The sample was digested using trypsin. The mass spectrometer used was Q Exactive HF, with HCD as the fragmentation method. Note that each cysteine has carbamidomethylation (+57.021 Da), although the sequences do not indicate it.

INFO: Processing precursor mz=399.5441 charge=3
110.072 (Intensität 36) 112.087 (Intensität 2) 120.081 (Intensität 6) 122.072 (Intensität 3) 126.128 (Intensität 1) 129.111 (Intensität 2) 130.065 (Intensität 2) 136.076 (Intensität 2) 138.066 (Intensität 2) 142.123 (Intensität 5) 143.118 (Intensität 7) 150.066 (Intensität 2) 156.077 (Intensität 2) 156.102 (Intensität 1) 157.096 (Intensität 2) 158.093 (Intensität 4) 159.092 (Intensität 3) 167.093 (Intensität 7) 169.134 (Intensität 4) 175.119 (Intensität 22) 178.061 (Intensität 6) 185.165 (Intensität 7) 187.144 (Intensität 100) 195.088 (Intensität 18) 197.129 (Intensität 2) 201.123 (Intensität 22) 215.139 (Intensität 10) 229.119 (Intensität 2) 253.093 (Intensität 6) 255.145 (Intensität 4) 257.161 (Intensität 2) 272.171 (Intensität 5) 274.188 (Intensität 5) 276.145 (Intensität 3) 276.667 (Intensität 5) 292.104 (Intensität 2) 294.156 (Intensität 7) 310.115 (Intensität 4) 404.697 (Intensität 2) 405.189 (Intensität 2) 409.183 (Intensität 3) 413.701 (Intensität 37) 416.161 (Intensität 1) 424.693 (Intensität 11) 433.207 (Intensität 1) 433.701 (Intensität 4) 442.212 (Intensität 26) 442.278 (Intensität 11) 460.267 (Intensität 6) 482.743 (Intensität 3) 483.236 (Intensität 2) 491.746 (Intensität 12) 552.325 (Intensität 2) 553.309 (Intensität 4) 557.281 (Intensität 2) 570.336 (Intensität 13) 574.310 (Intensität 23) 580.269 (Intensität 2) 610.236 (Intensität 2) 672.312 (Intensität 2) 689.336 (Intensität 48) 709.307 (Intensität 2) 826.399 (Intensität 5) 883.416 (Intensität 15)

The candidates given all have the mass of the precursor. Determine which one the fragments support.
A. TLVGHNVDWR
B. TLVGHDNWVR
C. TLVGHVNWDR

B (TLVGHDNWVR).

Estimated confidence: almost certain, 99%
Annotated peaks: 187.144 a2 | 689.336 y5 | 413.701 y6++ | 110.072 H immonium | 442.212 y7++ | 574.310 y4 | 175.119 y1 | 195.088 internal GH | 883.416 y7 | 491.746 y8++ | 215.139 b2 | 294.156 internal VGH | 167.093 internal GH-CO | 253.093 internal HD | 460.267 y3 | 826.399 y6 | 274.188 y2 | 310.115 internal GHD | 158.093 y1-NH3 | 433.701 y7-NH3++ | 159.092 W immonium | 482.743 y8-H2O++ | 409.183 internal VGHD | 483.236 y8-NH3++ | 557.281 y4-NH3 | 257.161 y2-NH3 | 157.096 internal VG | 404.697 y6-H2O++ | 672.312 y5-NH3 | 405.189 y6-NH3++ | 112.087 R-NH3 immonium | 197.129 b2-H2O | 433.207 y7-H2O++